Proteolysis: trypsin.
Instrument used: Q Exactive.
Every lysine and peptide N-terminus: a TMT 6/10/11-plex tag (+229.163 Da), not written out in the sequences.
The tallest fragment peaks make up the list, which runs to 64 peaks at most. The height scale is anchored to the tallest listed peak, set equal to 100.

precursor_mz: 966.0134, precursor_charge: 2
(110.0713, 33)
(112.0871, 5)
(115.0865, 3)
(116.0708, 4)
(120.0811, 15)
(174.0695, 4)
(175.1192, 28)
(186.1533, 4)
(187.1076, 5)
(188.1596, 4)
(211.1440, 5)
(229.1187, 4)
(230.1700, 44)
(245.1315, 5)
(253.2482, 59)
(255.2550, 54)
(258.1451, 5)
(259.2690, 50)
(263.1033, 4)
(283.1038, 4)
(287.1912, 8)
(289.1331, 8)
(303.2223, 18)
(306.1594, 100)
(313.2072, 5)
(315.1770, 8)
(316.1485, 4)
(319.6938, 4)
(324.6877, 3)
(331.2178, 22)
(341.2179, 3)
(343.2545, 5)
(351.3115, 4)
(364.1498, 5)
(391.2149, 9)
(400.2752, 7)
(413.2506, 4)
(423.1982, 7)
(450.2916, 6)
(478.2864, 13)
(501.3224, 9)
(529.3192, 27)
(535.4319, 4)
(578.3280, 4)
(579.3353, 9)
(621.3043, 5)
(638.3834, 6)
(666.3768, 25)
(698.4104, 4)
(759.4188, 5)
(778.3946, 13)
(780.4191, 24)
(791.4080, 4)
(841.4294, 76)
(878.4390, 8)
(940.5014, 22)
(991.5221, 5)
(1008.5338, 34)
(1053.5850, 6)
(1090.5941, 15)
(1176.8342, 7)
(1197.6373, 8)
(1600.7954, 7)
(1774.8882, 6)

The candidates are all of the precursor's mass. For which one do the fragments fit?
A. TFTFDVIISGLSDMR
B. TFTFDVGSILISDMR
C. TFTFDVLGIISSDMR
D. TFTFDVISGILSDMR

D, sequence TFTFDVISGILSDMR. Matching b and y ions: 13 for A, 12 for B, 12 for C and 15 for D.

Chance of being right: 0.99
Peaks accounted for: 112.0871 -> immonium R-NH3, 120.0811 -> immonium F, 175.1192 -> y1+, 230.1700 -> intact tag, 258.1451 -> internal-ISG, 263.1033 -> internal-FD, 289.1331 -> y2-NH3+, 303.2223 -> a1+, 306.1594 -> y2+, 316.1485 -> internal-LSD, 331.2178 -> b1+, 364.1498 -> internal-TFD, 450.2916 -> a2+, 478.2864 -> b2+, 579.3353 -> b3+, 621.3043 -> y5+, 791.4080 -> y7+, 841.4294 -> b5+, 878.4390 -> y8+, 940.5014 -> b6+, 991.5221 -> y9+, 1053.5850 -> b7+, 1090.5941 -> y10+, 1197.6373 -> b9+, 1600.7954 -> y14+